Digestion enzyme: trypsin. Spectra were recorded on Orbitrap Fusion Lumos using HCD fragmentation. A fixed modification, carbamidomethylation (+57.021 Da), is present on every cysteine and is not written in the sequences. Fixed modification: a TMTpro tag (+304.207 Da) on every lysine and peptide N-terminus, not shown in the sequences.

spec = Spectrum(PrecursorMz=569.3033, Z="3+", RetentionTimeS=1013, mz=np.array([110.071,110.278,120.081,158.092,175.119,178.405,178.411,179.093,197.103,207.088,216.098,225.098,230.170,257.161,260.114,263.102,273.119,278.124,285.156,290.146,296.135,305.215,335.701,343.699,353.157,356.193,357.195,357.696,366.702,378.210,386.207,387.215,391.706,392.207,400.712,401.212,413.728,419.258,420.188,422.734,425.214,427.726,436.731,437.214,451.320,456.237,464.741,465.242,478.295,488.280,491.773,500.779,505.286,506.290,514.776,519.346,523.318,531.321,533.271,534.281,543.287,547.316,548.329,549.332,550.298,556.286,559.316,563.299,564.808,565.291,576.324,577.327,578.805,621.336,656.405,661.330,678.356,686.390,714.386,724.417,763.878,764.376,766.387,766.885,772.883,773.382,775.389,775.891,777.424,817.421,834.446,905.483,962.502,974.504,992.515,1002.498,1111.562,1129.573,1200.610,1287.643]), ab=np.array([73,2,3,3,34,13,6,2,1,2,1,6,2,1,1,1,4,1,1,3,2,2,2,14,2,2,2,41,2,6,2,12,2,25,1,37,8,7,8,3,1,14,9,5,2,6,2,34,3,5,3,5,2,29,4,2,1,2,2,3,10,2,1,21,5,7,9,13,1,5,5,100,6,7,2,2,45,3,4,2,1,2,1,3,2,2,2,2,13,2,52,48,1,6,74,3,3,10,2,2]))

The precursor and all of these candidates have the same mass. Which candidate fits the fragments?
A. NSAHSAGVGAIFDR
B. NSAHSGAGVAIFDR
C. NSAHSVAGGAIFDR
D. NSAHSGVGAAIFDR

A - NSAHSAGVGAIFDR.

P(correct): 99%
Ions assigned: 175.119: y_1; 290.146: y_2; 437.214: y_3; 550.298: y_4; 621.336: y_5; 678.356: y_6; 777.424: y_7; 834.446: y_8; 905.483: y_9; 992.515: y_10; 1129.573: y_11; 565.291: y_11 2+; 1200.610: y_12; 1287.643: y_13; 419.258: b_1; 506.290: b_2; 577.327: b_3; 714.386: b_4; 357.696: b_4 2+; 401.212: b_5 2+; 436.731: b_6 2+; 465.242: b_7 2+; 514.776: b_8 2+; 543.287: b_9 2+; 578.805: b_10 2+; 766.387: b_13 2+; 158.092: y_1-NH3; 273.119: y_2-NH3; 420.188: y_3-NH3; 533.271: y_4-NH3; 661.330: y_6-NH3; 817.421: y_8-NH3; 974.504: y_10-H2O; 1111.562: y_11-H2O; 556.286: y_11-H2O 2+; 488.280: b_2-H2O; 559.316: b_3-H2O; 392.207: b_5-H2O 2+; 427.726: b_6-H2O 2+; 456.237: b_7-H2O 2+; 534.281: b_9-H2O 2+; 478.295: a_2; 549.332: a_3; 686.390: a_4; 563.299: precursor-H2O 3+; 197.103: internal HS-CO; 207.088: internal HS-H2O; 216.098: internal SAG; 225.098: internal HS; 263.102: internal FD; 278.124: internal SAH-H2O; 285.156: internal AGVG; 296.135: internal SAH; 353.157: internal HSAG; 110.071: immonium H; 120.081: immonium F; 305.215: whole tag